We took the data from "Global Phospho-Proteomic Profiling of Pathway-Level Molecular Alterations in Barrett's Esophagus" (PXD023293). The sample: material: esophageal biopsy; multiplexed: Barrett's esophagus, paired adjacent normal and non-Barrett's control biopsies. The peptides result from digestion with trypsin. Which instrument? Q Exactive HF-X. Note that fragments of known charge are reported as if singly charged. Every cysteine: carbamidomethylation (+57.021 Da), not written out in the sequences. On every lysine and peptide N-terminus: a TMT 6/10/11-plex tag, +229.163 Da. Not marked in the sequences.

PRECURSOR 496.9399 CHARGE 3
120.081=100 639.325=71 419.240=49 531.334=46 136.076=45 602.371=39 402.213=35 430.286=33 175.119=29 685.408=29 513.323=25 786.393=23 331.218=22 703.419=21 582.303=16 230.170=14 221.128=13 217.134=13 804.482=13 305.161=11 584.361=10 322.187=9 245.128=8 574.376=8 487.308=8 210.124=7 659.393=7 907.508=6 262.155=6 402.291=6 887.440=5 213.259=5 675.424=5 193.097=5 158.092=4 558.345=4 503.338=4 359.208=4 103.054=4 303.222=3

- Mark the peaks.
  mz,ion
175.119,y1
322.187,y2
419.240,y3
210.124,y3^2
582.303,y4
639.325,y5
786.393,y6
887.440,y7
331.218,b1
430.286,b2
531.334,b3
602.371,b4
703.419,b5
907.508,b7
158.092,y1-NH3
305.161,y2-NH3
402.213,y3-NH3
513.323,b3-H2O
584.361,b4-H2O
685.408,b5-H2O
303.222,a1
402.291,a2
503.338,a3
574.376,a4
675.424,a5
217.134,int PF-CO
245.128,int PF
120.081,immonium F
136.076,immonium Y
230.170,whole tag

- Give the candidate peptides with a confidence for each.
  TVTATFGYPFR
Certainty: 99%
Other possibilities: none

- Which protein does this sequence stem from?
  Synaptophysin-like protein 1 (SYPL1, Q16563), residues 73 to 83.

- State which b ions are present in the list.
  b1, b2, b3, b4, b5 and b7.